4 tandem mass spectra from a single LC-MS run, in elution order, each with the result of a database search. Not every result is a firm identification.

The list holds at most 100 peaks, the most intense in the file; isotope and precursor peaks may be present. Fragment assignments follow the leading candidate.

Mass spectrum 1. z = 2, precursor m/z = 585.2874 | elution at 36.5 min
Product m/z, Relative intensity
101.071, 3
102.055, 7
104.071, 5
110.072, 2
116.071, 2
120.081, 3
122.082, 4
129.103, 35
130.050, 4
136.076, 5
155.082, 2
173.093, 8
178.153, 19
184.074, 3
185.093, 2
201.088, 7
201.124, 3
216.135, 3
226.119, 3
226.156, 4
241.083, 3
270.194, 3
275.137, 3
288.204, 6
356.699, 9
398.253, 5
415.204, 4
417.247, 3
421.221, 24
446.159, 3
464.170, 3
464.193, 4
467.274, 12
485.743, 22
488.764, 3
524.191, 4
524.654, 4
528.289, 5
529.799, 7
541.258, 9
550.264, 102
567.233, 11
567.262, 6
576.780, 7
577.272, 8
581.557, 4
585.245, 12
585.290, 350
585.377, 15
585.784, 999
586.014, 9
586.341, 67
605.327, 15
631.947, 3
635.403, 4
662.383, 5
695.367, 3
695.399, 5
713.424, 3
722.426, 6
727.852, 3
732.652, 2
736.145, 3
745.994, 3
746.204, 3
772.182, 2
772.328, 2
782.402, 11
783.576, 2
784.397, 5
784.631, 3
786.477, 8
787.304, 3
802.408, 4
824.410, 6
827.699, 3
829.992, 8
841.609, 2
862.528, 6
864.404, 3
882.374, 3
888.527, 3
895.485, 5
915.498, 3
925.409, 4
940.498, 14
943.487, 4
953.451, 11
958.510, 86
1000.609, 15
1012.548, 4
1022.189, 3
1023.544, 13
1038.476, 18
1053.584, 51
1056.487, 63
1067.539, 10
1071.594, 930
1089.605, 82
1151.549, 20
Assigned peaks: no assignments
Sequence: unidentified

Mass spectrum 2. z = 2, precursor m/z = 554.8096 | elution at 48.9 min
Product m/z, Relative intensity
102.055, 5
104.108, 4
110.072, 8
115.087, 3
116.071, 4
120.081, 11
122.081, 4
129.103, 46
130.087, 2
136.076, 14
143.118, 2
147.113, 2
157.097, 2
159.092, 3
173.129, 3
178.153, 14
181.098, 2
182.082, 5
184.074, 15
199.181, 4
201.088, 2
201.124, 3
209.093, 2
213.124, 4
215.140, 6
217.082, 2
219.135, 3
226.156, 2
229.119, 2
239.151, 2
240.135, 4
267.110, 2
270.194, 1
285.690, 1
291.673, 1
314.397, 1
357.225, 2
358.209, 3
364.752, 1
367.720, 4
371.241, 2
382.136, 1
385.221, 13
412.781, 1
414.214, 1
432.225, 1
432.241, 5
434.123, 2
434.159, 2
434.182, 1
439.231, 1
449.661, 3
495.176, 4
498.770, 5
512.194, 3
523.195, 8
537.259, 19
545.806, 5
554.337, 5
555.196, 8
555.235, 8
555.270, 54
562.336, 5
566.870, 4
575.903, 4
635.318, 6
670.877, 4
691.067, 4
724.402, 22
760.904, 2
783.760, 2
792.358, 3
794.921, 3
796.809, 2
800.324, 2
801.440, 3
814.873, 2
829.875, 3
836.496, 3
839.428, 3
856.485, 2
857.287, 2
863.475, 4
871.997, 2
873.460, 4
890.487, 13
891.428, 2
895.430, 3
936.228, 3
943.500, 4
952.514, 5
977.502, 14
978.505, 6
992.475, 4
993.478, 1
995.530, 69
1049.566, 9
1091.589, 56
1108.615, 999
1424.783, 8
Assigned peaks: 219.135 y2 +SL, 724.402 y6, 839.428 y7 +D, 952.514 y8 +L, 270.194 b2 +RL, 385.221 b3 +D, 635.318 b5 +SY, 890.487 b7 +VR, 977.502 b8 +S, 201.124 y2-H2O, 358.209 y3-NH3, 873.460 b7-NH3, 357.225 a3, 545.806 precursor-H2O++, 1108.615 precursor, 136.076 imm Y, 978.505 b8 13C
Sequence: RLDSYVRSL
Certainty: very likely
Matched intensity: 68%
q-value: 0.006
Species: Homo sapiens

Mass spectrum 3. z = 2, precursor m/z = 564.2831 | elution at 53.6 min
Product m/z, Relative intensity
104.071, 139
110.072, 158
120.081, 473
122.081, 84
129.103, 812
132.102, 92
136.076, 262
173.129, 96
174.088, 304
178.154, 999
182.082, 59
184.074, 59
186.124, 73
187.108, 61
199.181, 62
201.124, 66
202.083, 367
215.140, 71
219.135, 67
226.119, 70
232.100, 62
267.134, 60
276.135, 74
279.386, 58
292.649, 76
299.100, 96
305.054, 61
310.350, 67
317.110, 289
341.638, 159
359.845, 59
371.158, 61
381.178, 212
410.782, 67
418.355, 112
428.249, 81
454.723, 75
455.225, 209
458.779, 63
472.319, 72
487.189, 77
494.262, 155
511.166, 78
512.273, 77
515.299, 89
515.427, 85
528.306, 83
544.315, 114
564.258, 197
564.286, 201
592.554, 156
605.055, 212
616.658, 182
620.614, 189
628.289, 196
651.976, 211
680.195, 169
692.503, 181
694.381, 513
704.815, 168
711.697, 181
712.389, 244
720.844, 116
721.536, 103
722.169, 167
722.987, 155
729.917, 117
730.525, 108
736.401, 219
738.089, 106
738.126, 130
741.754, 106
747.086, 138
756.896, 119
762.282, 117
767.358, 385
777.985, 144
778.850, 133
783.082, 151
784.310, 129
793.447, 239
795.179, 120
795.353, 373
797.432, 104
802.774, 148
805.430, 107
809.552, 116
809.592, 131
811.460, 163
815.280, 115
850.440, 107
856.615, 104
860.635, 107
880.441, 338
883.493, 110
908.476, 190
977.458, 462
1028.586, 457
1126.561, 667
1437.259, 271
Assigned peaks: no assignments
Sequence: no confident match

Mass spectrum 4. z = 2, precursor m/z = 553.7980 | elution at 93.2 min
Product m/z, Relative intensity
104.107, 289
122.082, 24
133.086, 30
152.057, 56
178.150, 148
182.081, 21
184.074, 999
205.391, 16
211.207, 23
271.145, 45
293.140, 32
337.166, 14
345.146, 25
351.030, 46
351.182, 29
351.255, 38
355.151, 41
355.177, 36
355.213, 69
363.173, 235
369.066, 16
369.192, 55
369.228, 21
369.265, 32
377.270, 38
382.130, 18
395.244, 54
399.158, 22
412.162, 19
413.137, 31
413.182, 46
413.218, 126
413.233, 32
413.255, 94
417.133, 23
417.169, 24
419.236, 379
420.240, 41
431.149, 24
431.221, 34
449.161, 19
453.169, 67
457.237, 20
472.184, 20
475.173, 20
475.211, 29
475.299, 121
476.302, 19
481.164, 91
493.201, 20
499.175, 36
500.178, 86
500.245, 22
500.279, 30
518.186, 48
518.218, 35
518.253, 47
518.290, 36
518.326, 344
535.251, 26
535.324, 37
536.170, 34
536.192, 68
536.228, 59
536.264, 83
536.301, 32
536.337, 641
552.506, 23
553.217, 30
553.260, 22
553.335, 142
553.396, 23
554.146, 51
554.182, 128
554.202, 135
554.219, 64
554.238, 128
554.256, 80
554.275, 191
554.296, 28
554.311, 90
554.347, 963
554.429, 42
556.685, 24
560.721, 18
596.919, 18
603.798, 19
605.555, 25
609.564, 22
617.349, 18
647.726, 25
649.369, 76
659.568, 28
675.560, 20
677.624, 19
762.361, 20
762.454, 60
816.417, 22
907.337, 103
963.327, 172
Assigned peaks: no assignments
Sequence: unidentified

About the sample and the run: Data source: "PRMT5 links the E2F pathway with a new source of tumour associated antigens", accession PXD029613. Species sampled: Homo sapiens. Experimental condition: strain: HCT116; material: colon cancer cells. Digestion enzyme: none used. MS instrument: Orbitrap Fusion Lumos.